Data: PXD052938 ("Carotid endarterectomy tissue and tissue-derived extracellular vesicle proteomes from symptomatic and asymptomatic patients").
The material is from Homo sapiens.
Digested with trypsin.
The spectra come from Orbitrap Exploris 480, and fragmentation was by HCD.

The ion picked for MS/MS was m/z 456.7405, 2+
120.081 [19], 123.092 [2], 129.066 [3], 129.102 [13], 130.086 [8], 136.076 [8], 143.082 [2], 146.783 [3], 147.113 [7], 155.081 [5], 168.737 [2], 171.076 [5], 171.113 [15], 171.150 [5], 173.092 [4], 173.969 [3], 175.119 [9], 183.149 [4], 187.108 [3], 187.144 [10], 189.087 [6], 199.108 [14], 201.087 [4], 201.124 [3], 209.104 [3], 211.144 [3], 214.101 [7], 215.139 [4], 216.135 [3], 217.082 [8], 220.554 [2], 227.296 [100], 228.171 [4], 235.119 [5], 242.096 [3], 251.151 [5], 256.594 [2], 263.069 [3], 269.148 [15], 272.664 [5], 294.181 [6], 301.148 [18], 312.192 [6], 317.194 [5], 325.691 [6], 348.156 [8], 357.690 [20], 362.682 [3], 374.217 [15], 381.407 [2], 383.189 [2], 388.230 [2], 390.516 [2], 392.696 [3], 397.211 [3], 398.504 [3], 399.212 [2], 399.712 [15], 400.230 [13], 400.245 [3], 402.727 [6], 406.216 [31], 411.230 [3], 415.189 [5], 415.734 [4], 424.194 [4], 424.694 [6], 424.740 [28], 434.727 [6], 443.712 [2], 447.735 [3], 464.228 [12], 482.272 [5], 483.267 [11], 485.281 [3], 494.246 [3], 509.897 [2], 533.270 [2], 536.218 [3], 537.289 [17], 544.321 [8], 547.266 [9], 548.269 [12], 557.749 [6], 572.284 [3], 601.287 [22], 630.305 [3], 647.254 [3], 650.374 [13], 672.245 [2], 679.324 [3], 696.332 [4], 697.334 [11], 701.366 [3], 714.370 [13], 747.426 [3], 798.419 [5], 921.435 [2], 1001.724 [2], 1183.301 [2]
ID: TPLHM[+15.9949]AAR
Confidence in the match: 0.99
Chemical formula: C38H65N13O11S; Calculated monoisotopic mass: 911.4647 Da; Mass error: +1.9 ppm; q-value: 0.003; Organism: Homo sapiens; Observed mass: 911.466 Da; Cleavage: one end was not made by the enzyme
Peak assignments:
ion	m/z
y7^2+	406.216
parent-64^2+	424.740
y5	601.287
y6^2+	357.690
y5^2+	301.148
y5-64	537.289
y7-64^2+	374.217
y5-64^2+	269.148
a2	171.113
b2	199.108
y4-64	400.230
y6	714.370
y6-64	650.374
y4	464.228
y1	175.119
b3-18	294.181
b3	312.192
y6-64^2+	325.691
y3	317.194
y7-64	747.426
parent-18^2+	447.735